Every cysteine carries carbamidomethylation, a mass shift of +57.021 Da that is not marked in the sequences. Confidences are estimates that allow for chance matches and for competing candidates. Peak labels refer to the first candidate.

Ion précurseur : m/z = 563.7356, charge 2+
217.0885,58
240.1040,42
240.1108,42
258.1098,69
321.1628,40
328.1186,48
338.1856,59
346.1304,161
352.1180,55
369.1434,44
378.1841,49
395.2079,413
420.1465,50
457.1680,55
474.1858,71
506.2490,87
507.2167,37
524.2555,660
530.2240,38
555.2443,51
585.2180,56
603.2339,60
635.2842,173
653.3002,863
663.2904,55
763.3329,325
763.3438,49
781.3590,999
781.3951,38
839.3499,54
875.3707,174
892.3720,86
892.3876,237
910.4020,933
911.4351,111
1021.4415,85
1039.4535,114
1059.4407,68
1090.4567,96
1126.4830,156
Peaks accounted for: 338.1856: y2+, 395.2079: y3+, 524.2555: y4+, 653.3002: y5+, 781.3590: y6+, 910.4020: y7+, 1039.4535: y8+, 217.0885: b2+, 346.1304: b3+, 474.1858: b4+, 603.2339: b5+, 321.1628: y2-NH3+, 378.1841: y3-NH3+, 506.2490: y4-H2O+, 507.2167: y4-NH3+, 635.2842: y5-H2O+, 763.3329: y6-H2O+, 892.3876: y7-H2O+, 1021.4415: y8-H2O+, 328.1186: b3-H2O+, 457.1680: b4-NH3+, 585.2180: b5-H2O+, 1126.4830: precursor+, 258.1098: EQ internal
Proposed peptide: SEEQEEGYR
Reliability: 99%
Other contenders: none found
Chemical formula: C45H67N13O21
Theoretical neutral mass: 1125.4574 Da
Protein match: Uncharacterized protein At5g39570 (At5g39570, Q9FKA5)
Residues the ladder does not order: Y8-R9

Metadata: The sample under study is from Arabidopsis thaliana. Sample details: material: seedlings; time: 10 days; extract: anti-GFP immunoprecipitation. Peptides were produced with trypsin as the protease. The fragmentation method was CID, and the measurements were made on timsTOF Pro.